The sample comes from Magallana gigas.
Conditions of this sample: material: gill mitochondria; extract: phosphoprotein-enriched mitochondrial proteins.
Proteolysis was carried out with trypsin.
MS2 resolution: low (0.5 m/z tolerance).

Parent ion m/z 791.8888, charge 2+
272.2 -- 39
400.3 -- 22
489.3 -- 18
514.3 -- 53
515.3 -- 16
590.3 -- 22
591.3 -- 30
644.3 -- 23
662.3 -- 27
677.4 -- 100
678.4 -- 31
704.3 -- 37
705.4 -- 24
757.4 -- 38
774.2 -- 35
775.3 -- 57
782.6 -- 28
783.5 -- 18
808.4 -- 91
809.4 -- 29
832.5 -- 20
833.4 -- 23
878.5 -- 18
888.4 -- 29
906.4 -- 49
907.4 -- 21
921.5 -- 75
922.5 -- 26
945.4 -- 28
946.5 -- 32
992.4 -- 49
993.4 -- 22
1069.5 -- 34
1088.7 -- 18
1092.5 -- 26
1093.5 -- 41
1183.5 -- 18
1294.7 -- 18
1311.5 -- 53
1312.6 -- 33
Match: GSFGELALMYNQPR (confidence 0.99)
Precursor error: +1.3 ppm | Explained intensity: 73% | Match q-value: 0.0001 | Order not fixed by the main ion series: G1-L6, P13-R14
Ion assignments:
272.2 → y2
400.3 → y3
514.3 → y4
515.3 → y4 M+1
591.3 → b6
644.3 → b7-18
662.3 → b7
677.4 → y5
678.4 → y5 M+1
757.4 → b8-18
775.3 → b8
808.4 → y6
809.4 → y6 M+1
878.5 → a9
888.4 → b9-18
906.4 → b9
907.4 → b9 M+1
921.5 → y7
922.5 → y7 M+1
992.4 → y8
993.4 → y8 M+1
1069.5 → b10
1183.5 → b11
1294.7 → b12-17
1311.5 → b12
1312.6 → b12 M+1